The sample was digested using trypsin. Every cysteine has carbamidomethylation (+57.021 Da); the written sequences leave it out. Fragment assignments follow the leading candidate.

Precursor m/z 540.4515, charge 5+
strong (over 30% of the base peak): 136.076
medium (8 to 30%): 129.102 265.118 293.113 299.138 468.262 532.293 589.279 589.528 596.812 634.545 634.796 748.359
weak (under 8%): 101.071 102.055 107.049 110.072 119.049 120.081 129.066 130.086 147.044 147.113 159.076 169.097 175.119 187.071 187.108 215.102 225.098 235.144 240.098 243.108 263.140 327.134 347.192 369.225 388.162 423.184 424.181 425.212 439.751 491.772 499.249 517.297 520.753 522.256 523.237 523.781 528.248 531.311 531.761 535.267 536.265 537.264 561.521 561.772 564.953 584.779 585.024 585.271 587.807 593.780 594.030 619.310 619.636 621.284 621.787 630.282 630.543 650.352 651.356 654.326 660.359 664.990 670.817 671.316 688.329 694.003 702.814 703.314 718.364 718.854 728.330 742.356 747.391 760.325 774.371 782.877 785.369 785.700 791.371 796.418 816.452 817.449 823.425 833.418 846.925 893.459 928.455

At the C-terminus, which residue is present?
The residue is arginine (R).

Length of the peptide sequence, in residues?
The peptide is 21 residues long.

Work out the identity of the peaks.
175.119: y1 +R | 369.225: y3 +PP | 439.751: y7(2+) | 468.262: y8(2+) +G | 532.293: y9(2+) +Q | 596.812: y10(2+) +E | 654.326: y11(2+) +D | 782.877: y13(2+) +EQ | 522.256: y13(3+) | 846.925: y14(2+) +K | 564.953: y14(3+) | 928.455: y15(2+) +Y | 619.310: y15(3+) | 664.990: y16(3+) +H | 694.003: y17(3+) +S | 748.359: y18(3+) +Y | 791.371: y19(3+) +E | 327.134: b2 +YY | 523.781: y9-NH3(2+) | 587.807: y10-H2O(2+) | 774.371: y13-NH3(2+) | 299.138: a2 | 225.098: internal SH | 265.118: internal YE-CO | 293.113: internal YE | 388.162: internal YSH | 101.071: Imm-Q | 102.055: Imm-E | 110.072: Imm-H | 136.076: Imm-Y

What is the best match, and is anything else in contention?
- YYEYSHYKEQDEQGPQQRPPR (prob. 99%)

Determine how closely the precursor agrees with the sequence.
The theoretical value, m/z 540.4514, yields a relative error of +0.1 ppm.

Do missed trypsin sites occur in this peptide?
The chain stayed uncut after K8, which makes 1.

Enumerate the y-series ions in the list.
y1, y3, y7, y8, y9, y10, y11, y13, y14, y15, y16, y17, y18 and y19.